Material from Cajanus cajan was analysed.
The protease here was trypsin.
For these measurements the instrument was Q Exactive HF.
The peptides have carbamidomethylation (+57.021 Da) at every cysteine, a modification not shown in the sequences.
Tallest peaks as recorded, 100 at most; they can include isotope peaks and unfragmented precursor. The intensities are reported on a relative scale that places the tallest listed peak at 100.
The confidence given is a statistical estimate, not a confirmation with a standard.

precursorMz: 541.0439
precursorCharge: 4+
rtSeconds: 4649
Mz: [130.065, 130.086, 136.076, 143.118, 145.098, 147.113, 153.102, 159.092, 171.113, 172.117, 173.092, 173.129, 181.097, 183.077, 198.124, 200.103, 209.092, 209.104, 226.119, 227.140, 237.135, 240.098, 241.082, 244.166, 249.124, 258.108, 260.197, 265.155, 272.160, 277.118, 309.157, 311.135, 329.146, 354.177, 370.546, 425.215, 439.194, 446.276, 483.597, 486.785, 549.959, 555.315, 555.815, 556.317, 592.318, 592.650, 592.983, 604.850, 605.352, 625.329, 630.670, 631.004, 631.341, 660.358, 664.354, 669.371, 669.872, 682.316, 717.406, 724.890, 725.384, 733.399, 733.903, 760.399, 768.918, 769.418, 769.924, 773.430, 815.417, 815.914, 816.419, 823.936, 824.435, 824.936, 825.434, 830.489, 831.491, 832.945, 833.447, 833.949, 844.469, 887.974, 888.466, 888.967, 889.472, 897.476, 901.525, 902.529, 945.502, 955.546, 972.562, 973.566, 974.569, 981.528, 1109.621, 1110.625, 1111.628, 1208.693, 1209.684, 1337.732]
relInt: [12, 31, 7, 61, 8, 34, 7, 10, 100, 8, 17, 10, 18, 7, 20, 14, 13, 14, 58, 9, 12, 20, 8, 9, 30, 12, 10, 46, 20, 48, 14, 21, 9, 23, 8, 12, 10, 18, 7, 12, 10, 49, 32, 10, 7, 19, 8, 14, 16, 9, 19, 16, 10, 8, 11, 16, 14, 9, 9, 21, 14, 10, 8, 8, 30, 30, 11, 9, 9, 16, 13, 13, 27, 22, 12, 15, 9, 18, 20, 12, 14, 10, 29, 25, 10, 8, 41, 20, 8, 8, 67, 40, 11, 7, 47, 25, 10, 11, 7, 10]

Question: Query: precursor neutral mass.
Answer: 2160.146 Da [(m/z − 1.00728) × 4].

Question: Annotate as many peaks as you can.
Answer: 171.113 [b(2)]; 972.562 [y(8)]; 143.118 [a(2)]; 226.119 [internal-PQ]; 555.315 [y(9) 2+]; 1109.621 [y(9)]; 901.525 [y(7)]; 973.566 [y(8) isotope]; 147.113 [y(1)]; 555.815 [y(9) 2+ isotope]; 130.086 [y(1)-NH3]; 768.918 [y(13) 2+]; 769.418 [y(13) 2+ isotope]; 888.466 [y(15)-NH3 2+]; 824.435 [b(8)]; 1110.625 [y(9) isotope]; 888.967 [y(15)-NH3 2+ isotope]; 354.177 [internal-PQQ]; 311.135 [internal-AQE-H2O]; 724.890 [y(12)-NH3 2+]; 902.529 [y(7) isotope]; 833.447 [y(14) 2+ isotope]; 272.160 [b(3)]; 198.124 [internal-PQ-CO]; 240.098 [internal-QE-H2O]; 630.670 [y(16) 3+]; 446.276 [y(3)]; 832.945 [y(14) 2+]; 173.092 [internal-AT]; 605.352 [y(10) 2+ isotope]; 669.371 [y(11) 2+]; 631.004 [y(16) 3+ isotope]; 830.489 [y(6)]; 604.850 [y(10) 2+]; 200.103 [internal-QA]; 669.872 [y(11) 2+ isotope]; 209.104 [internal-HA]; 823.936 [y(14)-H2O 2+]; 237.135 [internal-VH]; 425.215 [internal-PQQA]; 486.785 [y(8) 2+]; 833.949 [y(14) 2+ 2nd isotope]; 825.434 [b(8) isotope]; 258.108 [internal-QE]; 769.924 [y(13) 2+ 2nd isotope]; 664.354 [y(17) 3+]; 974.569 [y(8) 2nd isotope]; 1208.693 [y(10)]; 159.092 [immonium W]; 556.317 [y(9) 2+ 2nd isotope]; 889.472 [y(15)-NH3 2+ 2nd isotope]; 1111.628 [y(9) 2nd isotope]; 260.197 [y(2)]; 887.974 [y(15)-H2O 2+]; 733.399 [y(12) 2+]; 631.341 [y(16) 3+ 2nd isotope]; 1337.732 [y(11)]; 244.166 [a(3)]; 625.329 [b(6)]; 682.316 [internal-PQQAQE]; 329.146 [internal-AQE]; 717.406 [y(5)]; 831.491 [y(6) isotope]; 733.903 [y(12) 2+ isotope]; 370.546 [y(9) 3+]; 945.502 [y(16) 2+]; 660.358 [y(11)-H2O 2+]; 172.117 [b(2) isotope]; 760.399 [y(13)-NH3 2+]; 145.098 [internal-AT-CO]; 153.102 [b(2)-H2O]

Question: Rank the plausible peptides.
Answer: VATPQQAQEVHAALRDWLK (0.99)

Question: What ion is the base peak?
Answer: The ion b(2) gives the peak at m/z 171.113; it corresponds to the first 2 residues (VA), charge 1+.

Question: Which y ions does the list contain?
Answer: y1, y2, y3, y5, y6, y7, y8, y9, y10, y11, y12, y13, y14, y16 and y17.